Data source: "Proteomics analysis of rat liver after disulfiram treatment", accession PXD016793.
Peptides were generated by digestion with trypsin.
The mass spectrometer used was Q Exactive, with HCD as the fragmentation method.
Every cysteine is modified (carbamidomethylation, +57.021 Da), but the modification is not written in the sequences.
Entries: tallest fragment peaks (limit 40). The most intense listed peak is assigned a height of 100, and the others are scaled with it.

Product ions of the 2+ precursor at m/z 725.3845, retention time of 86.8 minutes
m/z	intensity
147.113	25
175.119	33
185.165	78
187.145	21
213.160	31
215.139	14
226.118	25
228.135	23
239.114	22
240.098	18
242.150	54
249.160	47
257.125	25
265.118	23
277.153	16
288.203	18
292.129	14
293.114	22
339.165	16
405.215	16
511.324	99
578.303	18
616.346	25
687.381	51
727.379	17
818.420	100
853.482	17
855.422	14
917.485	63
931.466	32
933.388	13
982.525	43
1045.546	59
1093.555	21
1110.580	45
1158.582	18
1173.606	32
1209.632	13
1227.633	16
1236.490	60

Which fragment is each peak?
175.119 y1 +R, 288.203 y2 +L, 616.346 y5 +QAE, 687.381 y6 +A, 818.420 y7 +M, 917.485 y8 +V, 1045.546 y9 +Q, 1173.606 y10 +Q, 277.153 b2 +LY, 405.215 b3 +Q, 578.303 y10-H2O²⁺, 249.160 a2

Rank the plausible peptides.
LYQQVMAQAELR (0.90)

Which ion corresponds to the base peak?
The ion y7 accounts for m/z 818.420: the last 7 residues (MAQAELR), charge 1+.

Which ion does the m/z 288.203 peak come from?
m/z 288.203 corresponds to y2, i.e. the last 2 residues (LR), charge 1+.

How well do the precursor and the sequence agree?
The calculated m/z comes out at 725.3796, for an error of +6.8 ppm.